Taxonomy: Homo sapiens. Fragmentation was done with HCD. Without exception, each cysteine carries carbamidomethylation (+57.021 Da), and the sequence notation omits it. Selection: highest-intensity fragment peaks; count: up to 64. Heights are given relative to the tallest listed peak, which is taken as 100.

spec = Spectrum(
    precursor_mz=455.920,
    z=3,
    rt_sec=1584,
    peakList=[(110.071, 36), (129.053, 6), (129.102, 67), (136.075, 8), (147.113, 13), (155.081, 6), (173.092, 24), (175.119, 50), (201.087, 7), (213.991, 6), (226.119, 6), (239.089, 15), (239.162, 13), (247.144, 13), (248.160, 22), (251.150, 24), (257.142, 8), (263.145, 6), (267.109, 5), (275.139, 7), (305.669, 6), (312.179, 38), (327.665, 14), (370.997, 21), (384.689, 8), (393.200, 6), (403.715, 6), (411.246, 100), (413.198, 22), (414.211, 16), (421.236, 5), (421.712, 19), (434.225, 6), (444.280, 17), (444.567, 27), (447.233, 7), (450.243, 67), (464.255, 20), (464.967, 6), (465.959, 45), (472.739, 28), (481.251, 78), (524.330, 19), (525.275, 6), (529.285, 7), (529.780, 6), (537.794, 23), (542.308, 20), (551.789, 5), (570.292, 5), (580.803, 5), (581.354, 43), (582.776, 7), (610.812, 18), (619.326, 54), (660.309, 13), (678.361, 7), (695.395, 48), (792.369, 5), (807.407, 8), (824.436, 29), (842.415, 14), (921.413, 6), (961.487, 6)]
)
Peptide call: KYLHENGIVHR
Reliability: 99%
Elemental formula: C61H96N20O16 | Calculated monoisotopic mass: 1364.7313 Da | Intensity explained: 65% | Bond coverage: 10 of 10 | Measured neutral mass: 1364.738 Da | Residues whose order the peaks leave open: none
Peak annotations: 175.119 -> y1; 312.179 -> y2; 411.246 -> y3; 524.330 -> y4; 581.354 -> y5; 695.395 -> y6; 824.436 -> y7; 481.251 -> y8 2+; 537.794 -> y9 2+; 619.326 -> y10 2+; 542.308 -> b4; 393.200 -> b6 2+; 842.415 -> b7; 421.712 -> b7 2+; 807.407 -> y7-NH3; 403.715 -> y7-H2O 2+; 472.739 -> y8-NH3 2+; 529.285 -> y9-NH3 2+; 610.812 -> y10-NH3 2+; 275.139 -> b2-NH3; 263.145 -> b4-NH3 2+; 327.665 -> b5-NH3 2+; 384.689 -> b6-NH3 2+; 413.198 -> b7-NH3 2+; 450.243 -> p-NH3 3+; 251.150 -> internal LH; 267.109 -> internal HE; 414.211 -> internal YLH; 110.071 -> immonium H; 136.075 -> immonium Y